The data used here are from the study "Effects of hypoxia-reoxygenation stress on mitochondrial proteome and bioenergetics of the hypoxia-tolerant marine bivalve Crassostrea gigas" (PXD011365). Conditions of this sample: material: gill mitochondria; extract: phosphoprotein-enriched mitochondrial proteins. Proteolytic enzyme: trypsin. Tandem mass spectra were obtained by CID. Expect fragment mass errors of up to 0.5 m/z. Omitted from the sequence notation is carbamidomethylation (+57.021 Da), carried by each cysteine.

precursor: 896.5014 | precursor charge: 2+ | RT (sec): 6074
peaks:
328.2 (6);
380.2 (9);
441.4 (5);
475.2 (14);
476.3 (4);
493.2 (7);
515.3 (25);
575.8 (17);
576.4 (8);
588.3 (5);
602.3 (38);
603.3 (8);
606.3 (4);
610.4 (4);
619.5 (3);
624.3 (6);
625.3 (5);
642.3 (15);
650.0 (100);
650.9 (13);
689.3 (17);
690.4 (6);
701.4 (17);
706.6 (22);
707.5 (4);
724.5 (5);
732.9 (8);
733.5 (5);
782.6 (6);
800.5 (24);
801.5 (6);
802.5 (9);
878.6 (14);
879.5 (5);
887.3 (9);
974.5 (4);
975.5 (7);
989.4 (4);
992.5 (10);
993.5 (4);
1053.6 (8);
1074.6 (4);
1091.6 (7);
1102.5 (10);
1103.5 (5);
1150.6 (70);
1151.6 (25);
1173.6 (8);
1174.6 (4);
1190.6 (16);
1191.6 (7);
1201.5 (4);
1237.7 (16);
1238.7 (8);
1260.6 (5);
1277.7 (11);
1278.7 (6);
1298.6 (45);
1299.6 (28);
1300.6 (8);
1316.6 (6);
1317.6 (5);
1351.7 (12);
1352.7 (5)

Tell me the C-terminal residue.
Arginine, i.e. R.

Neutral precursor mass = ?
The m/z less the proton mass (1.00728), all multiplied by 2, is 1790.988 Da.

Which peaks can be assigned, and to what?
328.2 is b3 | 515.3 is y5 | 575.8 is y12++ | 602.3 is y6 | 603.3 is y6 M+1 | 619.5 is y13++ | 624.3 is b6-H2O | 642.3 is b6 | 701.4 is y7 | 732.9 is y15++ | 800.5 is y8 | 801.5 is y8 M+1 | 887.3 is precursor-H2O++ | 974.5 is b10-H2O | 975.5 is b10-NH3 | 992.5 is b10 | 993.5 is b10 M+1 | 1053.6 is y11 | 1074.6 is b11-NH3 | 1091.6 is b11 | 1150.6 is y12 | 1151.6 is y12 M+1 | 1173.6 is b12-NH3 | 1174.6 is b12-NH3 M+1 | 1190.6 is b12 | 1191.6 is b12 M+1 | 1237.7 is y13 | 1238.7 is y13 M+1 | 1260.6 is b13-NH3 | 1277.7 is b13 | 1278.7 is b13 M+1 | 1351.7 is y14 | 1352.7 is y14 M+1

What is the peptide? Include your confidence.
DLVINSPPGVVVSPGSVR [confident]

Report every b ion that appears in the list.
b3, b6, b10, b11, b12 and b13.

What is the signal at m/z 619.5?
The m/z 619.5 peak is y13++, meaning the last 13 residues (SPPGVVVSPGSVR), charge 2+.

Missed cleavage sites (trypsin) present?
Missed sites: 0.